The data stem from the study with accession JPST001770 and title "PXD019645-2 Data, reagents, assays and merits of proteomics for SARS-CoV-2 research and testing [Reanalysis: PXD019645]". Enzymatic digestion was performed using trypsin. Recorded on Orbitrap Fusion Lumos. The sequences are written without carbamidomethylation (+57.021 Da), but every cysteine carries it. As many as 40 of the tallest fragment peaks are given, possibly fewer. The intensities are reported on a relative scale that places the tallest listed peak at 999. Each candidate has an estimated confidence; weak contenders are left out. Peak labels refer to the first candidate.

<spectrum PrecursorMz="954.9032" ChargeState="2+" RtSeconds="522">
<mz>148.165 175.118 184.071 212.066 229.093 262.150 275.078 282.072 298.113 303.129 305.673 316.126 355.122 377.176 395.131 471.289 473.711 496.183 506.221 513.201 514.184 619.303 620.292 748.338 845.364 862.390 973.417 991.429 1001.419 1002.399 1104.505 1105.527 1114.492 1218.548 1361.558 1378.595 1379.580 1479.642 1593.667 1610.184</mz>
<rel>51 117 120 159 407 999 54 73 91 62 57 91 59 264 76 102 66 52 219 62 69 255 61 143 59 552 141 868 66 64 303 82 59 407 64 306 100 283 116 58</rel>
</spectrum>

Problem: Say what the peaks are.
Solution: 175.118 = y1, 262.150 = y2, 377.176 = y3, 506.221 = y4, 619.303 = y5, 748.338 = y6, 862.390 = y7, 991.429 = y8, 1104.505 = y9, 1218.548 = y10, 1378.595 = y11, 1479.642 = y12, 1593.667 = y13, 229.093 = b2, 316.126 = b3, 845.364 = y7-NH3, 973.417 = y8-H2O, 1361.558 = y11-NH3, 212.066 = b2-NH3, 298.113 = b3-H2O, 513.201 = b5-H2O, 514.184 = b5-NH3, 275.078 = CN internal, 303.129 = SNT internal

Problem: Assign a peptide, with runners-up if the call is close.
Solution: {"NNSNTCNIENELEDSR": 0.99}

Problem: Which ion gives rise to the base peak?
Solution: The annotation at m/z 262.150 is y2, which stands for the last 2 residues (SR), charge 1+.

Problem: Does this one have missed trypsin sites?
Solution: Missed cleavages: none.